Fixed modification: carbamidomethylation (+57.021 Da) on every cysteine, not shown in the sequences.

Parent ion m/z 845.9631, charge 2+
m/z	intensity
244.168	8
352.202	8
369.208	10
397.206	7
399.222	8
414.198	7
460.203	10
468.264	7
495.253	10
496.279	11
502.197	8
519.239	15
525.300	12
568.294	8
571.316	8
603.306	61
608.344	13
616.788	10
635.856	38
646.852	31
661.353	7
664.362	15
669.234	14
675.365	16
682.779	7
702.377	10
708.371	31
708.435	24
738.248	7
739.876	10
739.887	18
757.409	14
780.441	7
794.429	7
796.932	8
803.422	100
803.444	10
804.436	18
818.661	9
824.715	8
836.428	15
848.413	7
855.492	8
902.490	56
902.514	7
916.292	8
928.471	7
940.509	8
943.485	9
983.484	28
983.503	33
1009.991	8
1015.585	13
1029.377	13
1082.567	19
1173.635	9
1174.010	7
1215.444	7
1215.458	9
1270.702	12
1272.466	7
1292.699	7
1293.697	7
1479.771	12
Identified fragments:
* 983.503 = y9+
* 646.852 = y12++
* 708.371 = y7+
* 708.435 = b7+
* 1082.567 = y10+
* 739.887 = y14++
* 675.365 = y13++
* 836.428 = y8+
* 496.279 = b5+
* 495.253 = y4+
* 399.222 = b4+
* 855.492 = b8+
* 397.206 = IEGP internal
* 1293.697 = y12+ iso1
* 1292.699 = y12+
Peptide candidates: {"VIEGPIVFQGGVSFNK": "almost certain"}
Chemical formula: C79H123N19O22
Monoisotopic mass: 1689.9090 Da
Precursor mass error: +1.6 ppm
Explained intensity: 26%
Cleavages seen: 9 of 15
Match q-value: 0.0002
Protein match: ATPase BadF/BadG/BcrA/BcrD type domain-containing protein (NEF87_002901, A0ABY6HSX5)
Position in protein: 242-257
Organism: Candidatus Lokiarchaeum
Precursor neutral mass: 1689.912 Da
Order taken from the database: V1-I2, G10-V12, S13-K16

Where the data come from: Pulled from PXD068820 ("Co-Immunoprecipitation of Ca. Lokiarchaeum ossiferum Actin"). The sample originates from Candidatus Lokiarchaeum ossiferum. The study asks which proteins interact with the archaeal actin homologue (Lokiactin) in the Asgard archaeon Candidatus Lokiarchaeum ossiferum, as part of work on actin-dependent protrusion dynamics and crawling motility. Formaldehyde-crosslinked enrichment cultures were lysed, and Lokiactin complexes were immunoprecipitated with an anti-Lokiactin antibody, with IgG beads as the negative control, in replicate pull-downs. The sample: material: formaldehyde-crosslinked cell lysate; treatment: anti-Lokiactin antibody pull-down; extract: immunoprecipitation, on-bead digest. Digestion of the proteins employed trypsin. Note that the instrument was timsTOF HT.